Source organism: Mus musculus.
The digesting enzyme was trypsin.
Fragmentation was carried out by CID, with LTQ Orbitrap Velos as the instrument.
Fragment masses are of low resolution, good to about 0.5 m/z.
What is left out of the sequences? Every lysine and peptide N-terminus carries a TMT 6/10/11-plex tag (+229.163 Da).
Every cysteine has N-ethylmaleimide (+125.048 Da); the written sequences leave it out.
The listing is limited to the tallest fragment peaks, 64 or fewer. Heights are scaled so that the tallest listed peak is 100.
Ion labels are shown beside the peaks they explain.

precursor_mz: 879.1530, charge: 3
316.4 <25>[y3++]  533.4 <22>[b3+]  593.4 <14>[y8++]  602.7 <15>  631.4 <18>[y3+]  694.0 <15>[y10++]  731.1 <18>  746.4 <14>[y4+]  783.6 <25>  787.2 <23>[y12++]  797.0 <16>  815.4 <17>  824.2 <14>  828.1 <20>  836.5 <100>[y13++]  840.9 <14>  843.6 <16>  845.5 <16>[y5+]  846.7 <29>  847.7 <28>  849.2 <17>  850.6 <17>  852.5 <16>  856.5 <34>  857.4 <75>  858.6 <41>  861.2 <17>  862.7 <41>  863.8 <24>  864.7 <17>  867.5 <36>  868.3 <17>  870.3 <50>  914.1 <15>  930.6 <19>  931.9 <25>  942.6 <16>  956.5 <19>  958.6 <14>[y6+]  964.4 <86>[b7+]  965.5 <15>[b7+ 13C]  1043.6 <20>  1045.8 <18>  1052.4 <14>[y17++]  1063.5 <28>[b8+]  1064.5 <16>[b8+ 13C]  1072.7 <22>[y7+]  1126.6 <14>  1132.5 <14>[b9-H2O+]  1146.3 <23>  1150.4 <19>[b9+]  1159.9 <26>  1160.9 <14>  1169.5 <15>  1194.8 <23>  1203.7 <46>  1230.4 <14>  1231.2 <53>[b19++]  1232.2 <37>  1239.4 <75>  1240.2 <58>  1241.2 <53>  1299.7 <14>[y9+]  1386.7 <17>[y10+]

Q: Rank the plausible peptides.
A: SSESQTDVSVSNLNLVDKVR
Reliability: 99%